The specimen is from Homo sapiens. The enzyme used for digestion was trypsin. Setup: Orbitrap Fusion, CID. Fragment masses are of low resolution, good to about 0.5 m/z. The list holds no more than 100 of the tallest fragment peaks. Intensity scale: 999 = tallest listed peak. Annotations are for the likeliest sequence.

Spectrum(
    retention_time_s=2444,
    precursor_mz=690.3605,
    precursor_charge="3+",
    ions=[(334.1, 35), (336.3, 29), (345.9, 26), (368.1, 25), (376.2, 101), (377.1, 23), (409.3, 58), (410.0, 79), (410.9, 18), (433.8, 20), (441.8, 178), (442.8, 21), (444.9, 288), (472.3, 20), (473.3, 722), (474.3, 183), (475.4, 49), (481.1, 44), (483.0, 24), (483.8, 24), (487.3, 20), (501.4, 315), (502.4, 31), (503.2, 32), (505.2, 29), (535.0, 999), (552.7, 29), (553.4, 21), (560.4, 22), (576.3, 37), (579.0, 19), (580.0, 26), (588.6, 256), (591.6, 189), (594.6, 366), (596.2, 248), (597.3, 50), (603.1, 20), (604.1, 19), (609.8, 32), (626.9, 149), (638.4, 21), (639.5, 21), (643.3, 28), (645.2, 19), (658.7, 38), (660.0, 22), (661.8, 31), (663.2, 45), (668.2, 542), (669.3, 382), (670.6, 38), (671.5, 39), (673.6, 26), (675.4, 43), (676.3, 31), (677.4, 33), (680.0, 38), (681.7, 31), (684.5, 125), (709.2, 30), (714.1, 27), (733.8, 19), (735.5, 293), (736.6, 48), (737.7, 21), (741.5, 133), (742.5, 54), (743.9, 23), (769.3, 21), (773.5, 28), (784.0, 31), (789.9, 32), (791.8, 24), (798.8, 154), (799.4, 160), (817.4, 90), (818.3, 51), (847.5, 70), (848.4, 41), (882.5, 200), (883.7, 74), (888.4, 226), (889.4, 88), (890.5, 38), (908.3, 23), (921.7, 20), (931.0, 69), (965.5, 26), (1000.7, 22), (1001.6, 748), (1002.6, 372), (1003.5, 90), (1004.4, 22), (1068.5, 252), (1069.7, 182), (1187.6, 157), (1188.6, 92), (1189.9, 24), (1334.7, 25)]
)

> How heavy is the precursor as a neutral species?
2068.060 Da, from (m/z − 1.00728) × 3.

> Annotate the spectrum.
376.2: y1, 377.1: y1 M+1, 441.8: y5(2+), 444.9: b6(2+), 473.3: y2, 474.3: y2 M+1, 501.4: b7(2+), 535.0: y6(2+), 576.3: b3, 588.6: y3, 591.6: y7(2+), 594.6: b8(2+), 626.9: y8(2+), 668.2: b9(2+), 684.5: p-H2O(3+), 735.5: y4, 736.6: y4 M+1, 741.5: b10(2+), 798.8: b11(2+), 817.4: b5, 818.3: b5 M+1, 882.5: y5, 883.7: y5 M+1, 888.4: b6, 889.4: b6 M+1, 1001.6: b7, 1002.6: b7 M+1, 1068.5: y6, 1069.7: y6 M+1, 1187.6: b8, 1188.6: b8 M+1, 1334.7: b9

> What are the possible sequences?
(+229.16)-MNTLQAIWM(+15.99)M(+15.99)DPK(+229.16) (prob. 99%)